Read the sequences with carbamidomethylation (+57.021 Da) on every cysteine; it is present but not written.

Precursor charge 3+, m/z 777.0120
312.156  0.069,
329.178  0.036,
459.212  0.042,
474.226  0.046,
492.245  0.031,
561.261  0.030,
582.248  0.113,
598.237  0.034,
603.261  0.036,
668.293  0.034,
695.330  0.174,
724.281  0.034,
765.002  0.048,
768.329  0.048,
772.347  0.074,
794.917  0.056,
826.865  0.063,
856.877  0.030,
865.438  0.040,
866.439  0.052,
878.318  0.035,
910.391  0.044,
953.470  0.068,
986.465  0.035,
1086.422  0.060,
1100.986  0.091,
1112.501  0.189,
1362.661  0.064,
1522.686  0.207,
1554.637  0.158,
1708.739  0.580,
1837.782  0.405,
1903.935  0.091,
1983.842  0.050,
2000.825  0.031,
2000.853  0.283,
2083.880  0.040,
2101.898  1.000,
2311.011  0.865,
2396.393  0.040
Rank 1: QVTYEGECHLCSGILYEDR
Confidence in the match: confident
Modifications: only the fixed ones; Molecular formula: C98H149N27O35S2; Matched intensity: 65%; Cleavages seen: 11 of 18; From protein: Serine protease inhibitor Kazal-type 8 (Spink8, Q09TK9); Taxon: Mus musculus; Neutral mass: 2328.014 Da
Fragment annotation: 312.156 b3-NH3, 329.178 b3, 474.226 b4-H2O, 492.245 b4, 582.248 y4, 695.330 y5, 724.281 b12-NH3(2+), 865.438 y7, 910.391 y15-H2O(2+), 1086.422 b9-H2O, 1100.986 y18(2+), 1112.501 y9, 1362.661 y11, 1522.686 y12, 1708.739 y14, 1837.782 y15, 1983.842 y16-NH3, 2000.853 y16, 2083.880 y17-H2O, 2101.898 y17

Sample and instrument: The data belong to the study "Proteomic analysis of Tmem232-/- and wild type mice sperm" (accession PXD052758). The analysed material came from Mus musculus. Experimental condition: material: sperm from caudal epididymis; time: 8 weeks old; multiplexed genotypes: Tmem232 knockout and wild type. Digestion enzyme: trypsin. Analysis was carried out on timsTOF Pro. Where isotope peaks gave a fragment's charge, it was converted to its singly charged m/z.